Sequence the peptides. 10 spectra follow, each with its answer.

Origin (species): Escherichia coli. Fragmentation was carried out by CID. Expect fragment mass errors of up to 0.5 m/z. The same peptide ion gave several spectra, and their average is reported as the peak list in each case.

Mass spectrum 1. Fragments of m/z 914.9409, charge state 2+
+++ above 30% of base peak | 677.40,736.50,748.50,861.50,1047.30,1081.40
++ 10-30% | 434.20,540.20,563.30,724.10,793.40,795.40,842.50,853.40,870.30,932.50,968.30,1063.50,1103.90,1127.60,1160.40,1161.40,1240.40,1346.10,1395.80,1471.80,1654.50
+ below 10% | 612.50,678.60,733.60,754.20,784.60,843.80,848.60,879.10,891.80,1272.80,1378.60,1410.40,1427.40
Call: DELPDVIDALANEMQR - confident
Fragment ions: 434.20 [y3], 563.30 [y4], 677.40 [y5], 678.60 [y5 13C], 736.50 [y13^2+], 748.50 [y6], 754.20 [a7], 793.40 [y14^2+], 848.60 [y15-H2O^2+], 861.50 [y7], 932.50 [y8], 968.30 [b9], 1047.30 [y9], 1063.50 [b10-H2O], 1081.40 [b10], 1160.40 [y10], 1161.40 [y10 13C], 1378.60 [b13-NH3], 1395.80 [b13], 1471.80 [y13]

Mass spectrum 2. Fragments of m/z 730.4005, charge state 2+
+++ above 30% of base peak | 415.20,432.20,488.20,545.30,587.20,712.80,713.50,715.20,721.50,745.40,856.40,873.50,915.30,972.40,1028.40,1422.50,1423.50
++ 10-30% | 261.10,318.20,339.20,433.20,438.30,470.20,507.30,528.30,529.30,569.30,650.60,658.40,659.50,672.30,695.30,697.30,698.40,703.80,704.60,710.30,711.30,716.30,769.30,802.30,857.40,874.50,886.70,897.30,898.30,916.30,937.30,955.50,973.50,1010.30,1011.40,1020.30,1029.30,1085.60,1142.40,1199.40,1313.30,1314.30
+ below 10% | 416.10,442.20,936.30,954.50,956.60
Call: AAMTLVQSLLNGNK - confident
Fragment ions: 261.10 [y2], 318.20 [y3], 432.20 [y4], 433.20 [y4 13C], 470.20 [b5-H2O], 488.20 [b5], 545.30 [y5], 569.30 [b6-H2O], 587.20 [b6], 658.40 [y6], 659.50 [y6 13C], 697.30 [b7-H2O], 715.20 [b7], 716.30 [b7 13C], 721.50 [p-H2O^2+], 745.40 [y7], 802.30 [b8], 873.50 [y8], 874.50 [y8 13C], 897.30 [b9-H2O], 898.30 [b9-H2O 13C], 915.30 [b9], 916.30 [b9 13C], 954.50 [y9-H2O], 955.50 [y9-NH3], 956.60 [y9-NH3 13C], 972.40 [y9], 973.50 [y9 13C], 1028.40 [b10], 1029.30 [b10 13C], 1085.60 [y10], 1142.40 [b11], 1199.40 [b12]

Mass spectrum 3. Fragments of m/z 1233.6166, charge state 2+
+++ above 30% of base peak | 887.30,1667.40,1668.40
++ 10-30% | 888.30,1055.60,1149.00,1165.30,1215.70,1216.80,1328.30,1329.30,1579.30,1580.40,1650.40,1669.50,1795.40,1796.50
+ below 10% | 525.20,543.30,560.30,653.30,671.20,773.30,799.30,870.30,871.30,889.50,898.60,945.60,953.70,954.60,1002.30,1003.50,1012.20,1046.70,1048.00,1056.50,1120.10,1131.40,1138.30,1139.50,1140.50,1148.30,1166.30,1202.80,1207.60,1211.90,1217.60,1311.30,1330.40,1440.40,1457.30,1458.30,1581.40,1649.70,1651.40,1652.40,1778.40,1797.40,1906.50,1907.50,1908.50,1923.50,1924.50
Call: AVGESVQKPLEYYDNNVNGTLR - confident
Fragment ions: 671.20 [b7], 773.30 [y7], 799.30 [b8], 870.30 [y8-NH3], 871.30 [y8-NH3 13C], 887.30 [y8], 888.30 [y8 13C], 1002.30 [y9], 1055.60 [y18^2+], 1138.30 [b11], 1139.50 [b11 13C], 1148.30 [y20^2+ or y10-NH3], 1165.30 [y10], 1166.30 [y10 13C], 1311.30 [y11-NH3], 1328.30 [y11], 1329.30 [y11 13C], 1440.40 [y12-NH3], 1457.30 [y12], 1458.30 [y12 13C], 1579.30 [b14], 1580.40 [b14 13C], 1650.40 [y14-NH3], 1651.40 [y14-NH3 13C], 1667.40 [y14], 1668.40 [y14 13C], 1795.40 [y15], 1796.50 [y15 13C], 1923.50 [y16], 1924.50 [y16 13C]

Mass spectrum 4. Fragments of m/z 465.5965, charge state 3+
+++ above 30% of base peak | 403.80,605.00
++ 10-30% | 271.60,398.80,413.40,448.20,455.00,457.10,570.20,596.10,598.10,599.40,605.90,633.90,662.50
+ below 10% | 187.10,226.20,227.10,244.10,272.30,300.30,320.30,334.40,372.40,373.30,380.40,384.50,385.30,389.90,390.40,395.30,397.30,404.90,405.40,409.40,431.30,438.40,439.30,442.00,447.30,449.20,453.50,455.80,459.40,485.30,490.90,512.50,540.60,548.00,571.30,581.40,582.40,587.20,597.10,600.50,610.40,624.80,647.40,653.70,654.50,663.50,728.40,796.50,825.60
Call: ADNRLPENLKPK - confident
Fragment ions: 187.10 [b2], 244.10 [y2], 398.80 [b7^2+], 403.80 [y10^3+], 413.40 [y7^2+], 457.10 [b4], 485.30 [y4], 548.00 [y9^2+], 570.20 [b5], 571.30 [b5 13C], 599.40 [y5], 600.50 [y5 13C], 605.00 [y10^2+], 662.50 [y11^2+], 728.40 [y6], 796.50 [b7]

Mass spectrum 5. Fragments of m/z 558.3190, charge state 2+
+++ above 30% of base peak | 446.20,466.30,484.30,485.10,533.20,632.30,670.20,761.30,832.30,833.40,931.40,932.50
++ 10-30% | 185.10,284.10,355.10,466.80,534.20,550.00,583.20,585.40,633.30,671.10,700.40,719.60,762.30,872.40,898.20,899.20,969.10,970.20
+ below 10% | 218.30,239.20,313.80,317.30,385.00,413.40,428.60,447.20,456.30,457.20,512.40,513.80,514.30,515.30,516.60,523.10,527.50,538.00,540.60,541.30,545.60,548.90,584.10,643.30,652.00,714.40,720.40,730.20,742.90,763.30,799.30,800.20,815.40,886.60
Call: AIVAEVSEVAK - confident
Fragment ions: 185.10 [b2], 284.10 [b3], 355.10 [b4], 446.20 [y4], 447.20 [y4 13C], 466.30 [y9^2+], 484.30 [b5], 533.20 [y5], 534.20 [y5 13C], 583.20 [b6], 584.10 [b6 13C], 632.30 [y6], 633.30 [y6 13C], 670.20 [b7], 671.10 [b7 13C], 761.30 [y7], 762.30 [y7 13C], 799.30 [b8], 800.20 [b8 13C], 815.40 [y8-NH3], 832.30 [y8], 833.40 [y8 13C], 931.40 [y9], 932.50 [y9 13C]

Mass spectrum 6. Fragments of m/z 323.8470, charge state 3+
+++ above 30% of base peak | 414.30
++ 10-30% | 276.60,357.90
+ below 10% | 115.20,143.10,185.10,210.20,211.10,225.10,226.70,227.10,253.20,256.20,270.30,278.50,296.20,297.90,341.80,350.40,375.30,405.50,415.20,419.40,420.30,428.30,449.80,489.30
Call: AAIASHPFR - confident
Fragment ions: 115.20 [a2], 143.10 [b2], 276.60 [b6^2+ or y7^3+], 357.90 [y6^2+], 414.30 [b5 or y7^2+], 419.40 [y3], 420.30 [y3 13C], 449.80 [y8^2+]

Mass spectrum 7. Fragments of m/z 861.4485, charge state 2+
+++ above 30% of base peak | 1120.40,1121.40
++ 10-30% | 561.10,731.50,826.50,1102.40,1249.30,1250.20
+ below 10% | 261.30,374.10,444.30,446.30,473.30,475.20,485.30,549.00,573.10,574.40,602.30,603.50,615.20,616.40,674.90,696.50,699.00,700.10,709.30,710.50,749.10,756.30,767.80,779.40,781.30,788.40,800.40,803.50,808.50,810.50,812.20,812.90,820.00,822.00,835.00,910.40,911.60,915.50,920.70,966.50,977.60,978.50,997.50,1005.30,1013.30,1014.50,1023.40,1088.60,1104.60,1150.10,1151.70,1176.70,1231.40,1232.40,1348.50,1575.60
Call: FLLVEPGGTVHFYDK - confident
Fragment ions: 374.10 [b3], 473.30 [b4], 561.10 [y10^2+], 602.30 [b5], 674.90 [y12^2+], 709.30 [y5], 731.50 [y13^2+], 756.30 [b7], 966.50 [y8], 1005.30 [y9-H2O], 1013.30 [b10], 1023.40 [y9], 1102.40 [y10-H2O], 1120.40 [y10], 1121.40 [y10 13C], 1231.40 [y11-H2O], 1249.30 [y11], 1250.20 [y11 13C], 1348.50 [y12], 1575.60 [b14]

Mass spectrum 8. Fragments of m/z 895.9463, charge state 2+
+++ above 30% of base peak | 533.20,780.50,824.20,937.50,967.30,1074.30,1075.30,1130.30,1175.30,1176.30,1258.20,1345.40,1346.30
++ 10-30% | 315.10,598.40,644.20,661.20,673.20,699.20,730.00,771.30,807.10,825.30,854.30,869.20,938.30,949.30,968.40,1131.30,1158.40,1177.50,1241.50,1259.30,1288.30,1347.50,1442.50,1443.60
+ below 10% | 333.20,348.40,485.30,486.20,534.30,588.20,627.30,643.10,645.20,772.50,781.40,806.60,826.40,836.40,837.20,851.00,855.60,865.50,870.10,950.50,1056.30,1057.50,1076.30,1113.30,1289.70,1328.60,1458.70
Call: C[+57.0215]ATLGITHLYQGQSNK - confident
Fragment ions: 315.10 [b3-H2O], 533.20 [y5], 534.30 [y5 13C], 643.10 [y6-H2O], 644.20 [y6-NH3], 645.20 [y6-NH3 13C], 661.20 [y6], 673.20 [y12^2+], 699.20 [b7-H2O], 730.00 [y13^2+], 780.50 [y14^2+], 807.10 [y7-NH3 or y15-H2O^2+], 824.20 [y7], 825.30 [y7 13C], 854.30 [b8], 937.50 [y8], 949.30 [b9-H2O], 967.30 [b9], 968.40 [b9 13C], 1056.30 [y9-H2O], 1074.30 [y9], 1075.30 [y9 13C], 1130.30 [b10], 1131.30 [b10 13C], 1158.40 [y10-NH3], 1175.30 [y10], 1176.30 [y10 13C], 1241.50 [b11-NH3], 1258.20 [b11], 1259.30 [b11 13C], 1288.30 [y11], 1328.60 [y12-NH3], 1345.40 [y12], 1346.30 [y12 13C], 1443.60 [b13], 1458.70 [y13]

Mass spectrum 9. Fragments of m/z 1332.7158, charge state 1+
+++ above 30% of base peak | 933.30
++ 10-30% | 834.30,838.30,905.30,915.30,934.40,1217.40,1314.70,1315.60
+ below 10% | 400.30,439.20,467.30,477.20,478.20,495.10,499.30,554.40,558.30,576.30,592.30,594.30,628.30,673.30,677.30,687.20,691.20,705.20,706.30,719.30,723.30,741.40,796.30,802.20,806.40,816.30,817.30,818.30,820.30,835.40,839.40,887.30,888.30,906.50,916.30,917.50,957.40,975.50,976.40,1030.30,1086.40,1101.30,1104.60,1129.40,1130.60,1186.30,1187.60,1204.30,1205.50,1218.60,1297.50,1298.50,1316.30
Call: DLEHPIEVPVGK - confident
Fragment ions: 705.20 [b6], 706.30 [b6 13C], 816.30 [b7-H2O], 834.30 [b7], 835.40 [b7 13C], 838.30 [y8], 839.40 [y8 13C], 905.30 [a8], 915.30 [b8-H2O], 916.30 [b8-H2O 13C], 933.30 [b8], 934.40 [b8 13C], 975.50 [y9], 976.40 [y9 13C], 1129.40 [b10], 1130.60 [b10 13C], 1217.40 [y11], 1218.60 [y11 13C], 1314.70 [p-H2O]

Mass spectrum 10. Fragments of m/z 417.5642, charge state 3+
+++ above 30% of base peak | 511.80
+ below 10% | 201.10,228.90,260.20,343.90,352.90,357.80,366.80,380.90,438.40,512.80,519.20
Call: DLFDKLPQFK - probable
Fragment ions: 201.10 [a2], 260.20 [y4^2+], 438.40 [y7^2+], 511.80 [y8^2+], 519.20 [y4]